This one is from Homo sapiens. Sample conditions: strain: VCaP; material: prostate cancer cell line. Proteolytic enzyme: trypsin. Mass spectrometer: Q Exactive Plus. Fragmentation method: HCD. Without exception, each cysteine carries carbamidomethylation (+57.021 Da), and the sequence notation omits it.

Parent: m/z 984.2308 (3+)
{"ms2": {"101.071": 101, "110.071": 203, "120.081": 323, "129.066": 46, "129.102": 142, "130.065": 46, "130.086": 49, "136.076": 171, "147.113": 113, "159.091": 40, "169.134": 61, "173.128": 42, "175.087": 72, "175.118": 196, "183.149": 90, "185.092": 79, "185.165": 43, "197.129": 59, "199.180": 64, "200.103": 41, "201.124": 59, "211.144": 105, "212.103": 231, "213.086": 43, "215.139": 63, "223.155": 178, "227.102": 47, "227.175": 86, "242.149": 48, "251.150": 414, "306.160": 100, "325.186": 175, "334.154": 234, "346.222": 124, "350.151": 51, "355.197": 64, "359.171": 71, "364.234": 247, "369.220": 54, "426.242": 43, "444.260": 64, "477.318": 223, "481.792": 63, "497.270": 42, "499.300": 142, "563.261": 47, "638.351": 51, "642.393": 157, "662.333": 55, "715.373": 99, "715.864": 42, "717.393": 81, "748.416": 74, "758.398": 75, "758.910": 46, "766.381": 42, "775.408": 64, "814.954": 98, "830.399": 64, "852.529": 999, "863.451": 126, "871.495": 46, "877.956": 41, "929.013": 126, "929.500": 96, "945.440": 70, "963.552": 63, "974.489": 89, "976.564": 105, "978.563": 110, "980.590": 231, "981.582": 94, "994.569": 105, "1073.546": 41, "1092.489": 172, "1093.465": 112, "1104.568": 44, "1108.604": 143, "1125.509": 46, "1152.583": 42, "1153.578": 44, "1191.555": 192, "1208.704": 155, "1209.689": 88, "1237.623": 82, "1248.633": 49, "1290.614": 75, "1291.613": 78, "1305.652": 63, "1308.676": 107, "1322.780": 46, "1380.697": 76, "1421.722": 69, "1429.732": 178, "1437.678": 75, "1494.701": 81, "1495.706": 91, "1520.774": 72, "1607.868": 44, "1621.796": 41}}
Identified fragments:
m/z 175.118: y1
m/z 642.393: y6
m/z 852.529: y8
m/z 980.590: y9
m/z 1208.704: y11
m/z 978.563: y18^2
m/z 251.150: b2
m/z 364.234: b3
m/z 477.318: b4
m/z 994.569: b8
m/z 814.954: b14^2
m/z 871.495: b15^2
m/z 929.013: b16^2
m/z 963.552: y9-NH3
m/z 481.792: y9-H2O^2
m/z 346.222: b3-H2O
m/z 976.564: b8-H2O
m/z 223.155: a2
m/z 355.197: int. PEK
m/z 101.071: immonium Q
m/z 110.071: immonium H
m/z 136.076: immonium Y
First choice: HLILPEKYPPPTELLDLQPLPVSALR via the M+1 peak, 0.90
Formula: C139H225N33O37; Theoretical neutral mass: 2948.6739 Da; Source protein: U5 small nuclear ribonucleoprotein 200 kDa helicase (SNRNP200, O75643); Location: 1288-1313; Residues whose order the peaks leave open: H1-L2, P5-Y8, P9-L14, P19-L20, P21-L25